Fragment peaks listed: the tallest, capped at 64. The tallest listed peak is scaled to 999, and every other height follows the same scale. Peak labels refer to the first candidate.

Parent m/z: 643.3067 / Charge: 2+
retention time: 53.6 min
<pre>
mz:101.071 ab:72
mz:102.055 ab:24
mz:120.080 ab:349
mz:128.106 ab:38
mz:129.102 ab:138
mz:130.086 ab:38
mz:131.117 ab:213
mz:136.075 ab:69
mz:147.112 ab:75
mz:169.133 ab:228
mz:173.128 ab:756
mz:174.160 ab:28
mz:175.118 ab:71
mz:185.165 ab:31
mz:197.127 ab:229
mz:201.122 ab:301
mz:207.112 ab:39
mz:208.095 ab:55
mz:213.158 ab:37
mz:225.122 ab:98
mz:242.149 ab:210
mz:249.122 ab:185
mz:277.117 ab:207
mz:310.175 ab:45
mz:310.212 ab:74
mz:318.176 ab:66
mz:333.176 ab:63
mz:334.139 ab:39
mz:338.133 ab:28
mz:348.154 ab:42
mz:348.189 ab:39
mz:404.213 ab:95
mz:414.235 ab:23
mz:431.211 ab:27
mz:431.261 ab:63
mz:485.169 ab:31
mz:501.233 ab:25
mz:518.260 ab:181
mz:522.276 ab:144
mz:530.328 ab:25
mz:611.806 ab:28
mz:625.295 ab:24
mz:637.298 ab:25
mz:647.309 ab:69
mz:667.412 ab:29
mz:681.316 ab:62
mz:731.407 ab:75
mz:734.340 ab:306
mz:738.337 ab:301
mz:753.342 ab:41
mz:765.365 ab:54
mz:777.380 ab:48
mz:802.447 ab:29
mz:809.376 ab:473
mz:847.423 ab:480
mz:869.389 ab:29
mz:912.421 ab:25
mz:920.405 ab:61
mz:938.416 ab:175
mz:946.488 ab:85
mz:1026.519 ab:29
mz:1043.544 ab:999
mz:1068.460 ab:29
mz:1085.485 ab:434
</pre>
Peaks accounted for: y(1) = 147.11 | y(3) = 333.18 | y(4) = 404.21 | y(6) = 681.32 | y(7) = 738.34 | y(8) = 809.38 | y(9) = 938.42 | y(10) = 1085.49 | b(2) = 201.12 | b(3) = 348.19 | y(1)-18 = 129.10 | y(1)-17 = 130.09 | y(5)-17 = 501.23 | y(9)-18 = 920.41 | y(10)-17 = 1068.46 | a(2) = 173.13 | internal-FE-28 = 249.12 | internal-FE = 277.12 | internal-FEA = 348.15 | immonium E = 102.06 | immonium F = 120.08 | immonium Y = 136.08
Leading candidate: TVFEAGYNAGEK (99%)
Formula: C57H84N14O20 | Calculated monoisotopic mass: 1284.5986 Da | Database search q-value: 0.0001 | Measured neutral mass: 1284.599 Da

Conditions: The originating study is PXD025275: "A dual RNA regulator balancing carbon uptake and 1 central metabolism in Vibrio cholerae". The material is from Vibrio cholerae O1 biovar El Tor str. N16961. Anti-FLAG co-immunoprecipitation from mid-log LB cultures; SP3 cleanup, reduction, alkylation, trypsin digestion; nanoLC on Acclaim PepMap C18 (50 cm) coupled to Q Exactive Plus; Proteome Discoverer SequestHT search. Sample conditions: material: cell lysate immunoprecipitate; genotype: wild type with empty vector control; treatment: anti-FLAG pull-down; medium: LB; time: mid-log phase. Digestion enzyme: trypsin. Instrument: Q Exactive Plus; fragmentation: HCD.